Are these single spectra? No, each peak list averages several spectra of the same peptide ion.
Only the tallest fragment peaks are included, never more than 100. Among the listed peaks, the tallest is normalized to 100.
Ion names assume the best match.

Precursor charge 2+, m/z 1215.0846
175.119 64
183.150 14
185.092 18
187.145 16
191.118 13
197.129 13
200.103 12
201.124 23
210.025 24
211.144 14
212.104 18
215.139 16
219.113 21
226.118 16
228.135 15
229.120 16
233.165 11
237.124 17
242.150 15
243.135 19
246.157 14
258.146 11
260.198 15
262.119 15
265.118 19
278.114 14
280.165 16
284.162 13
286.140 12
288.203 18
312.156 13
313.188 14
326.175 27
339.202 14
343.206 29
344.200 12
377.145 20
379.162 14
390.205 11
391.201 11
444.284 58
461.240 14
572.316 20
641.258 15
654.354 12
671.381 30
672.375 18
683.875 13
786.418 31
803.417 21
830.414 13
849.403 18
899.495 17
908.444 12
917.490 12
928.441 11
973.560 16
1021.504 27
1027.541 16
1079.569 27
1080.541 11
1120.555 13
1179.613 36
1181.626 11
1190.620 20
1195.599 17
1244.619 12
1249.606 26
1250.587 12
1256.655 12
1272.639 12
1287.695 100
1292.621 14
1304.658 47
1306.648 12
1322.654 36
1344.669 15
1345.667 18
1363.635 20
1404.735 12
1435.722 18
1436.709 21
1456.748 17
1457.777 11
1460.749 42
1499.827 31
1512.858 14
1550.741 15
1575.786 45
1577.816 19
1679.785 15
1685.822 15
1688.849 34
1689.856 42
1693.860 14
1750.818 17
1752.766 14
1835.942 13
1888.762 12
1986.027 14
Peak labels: y1 175.119, a2 237.124, y2 246.157, b2 265.118, int(IDG) 286.140, y3-NH3 326.175, y3 343.206, y5 572.316, y6-NH3 654.354, y6 671.381, y6 isotope 672.375, y7 786.418, y8 899.495, y9 1027.541, y10 1190.620, y11 1304.658, y13 1460.749, y14 1575.786, y15 1688.849, y15 isotope 1689.856
Shortlist:
  TYN(+0.98)FDVIDGVNYQIDVTQPAR | 0.98
Mods: deamidation on N3 | Molecular formula: C108H161N27O37 | Matched intensity: 28% | Organism: Escherichia coli

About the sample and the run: The origin of the sample is Escherichia coli. Fragmentation method: HCD.